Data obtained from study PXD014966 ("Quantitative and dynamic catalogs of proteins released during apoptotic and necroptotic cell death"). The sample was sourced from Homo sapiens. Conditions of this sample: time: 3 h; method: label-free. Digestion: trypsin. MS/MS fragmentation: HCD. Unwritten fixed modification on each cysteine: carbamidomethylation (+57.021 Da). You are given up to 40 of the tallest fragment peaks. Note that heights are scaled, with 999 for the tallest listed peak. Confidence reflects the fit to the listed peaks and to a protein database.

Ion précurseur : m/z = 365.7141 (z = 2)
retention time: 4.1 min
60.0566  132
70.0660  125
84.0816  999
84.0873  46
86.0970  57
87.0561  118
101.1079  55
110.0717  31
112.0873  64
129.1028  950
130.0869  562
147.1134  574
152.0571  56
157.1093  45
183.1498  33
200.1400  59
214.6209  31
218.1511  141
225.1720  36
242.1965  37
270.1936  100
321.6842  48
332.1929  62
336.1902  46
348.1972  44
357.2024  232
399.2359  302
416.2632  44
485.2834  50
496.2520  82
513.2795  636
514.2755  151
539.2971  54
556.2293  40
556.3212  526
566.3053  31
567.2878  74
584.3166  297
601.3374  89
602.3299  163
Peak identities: {"147.1134": "y1+", "218.1511": "y2+", "270.1936": "b2+", "513.2795": "b5+", "584.3166": "b6+", "129.1028": "y1-H2O+", "130.0869": "y1-NH3+", "200.1400": "y2-H2O+", "496.2520": "b5-NH3+", "566.3053": "b6-H2O+", "567.2878": "b6-NH3+", "242.1965": "a2+", "485.2834": "a5+", "556.3212": "a6+", "357.2024": "precursor-NH3++", "84.0816": "immonium K-NH3", "86.0970": "immonium L/I", "101.1079": "immonium K", "112.0873": "immonium R-NH3"}
Candidate peptides: {"RLGDAAK": "75%"}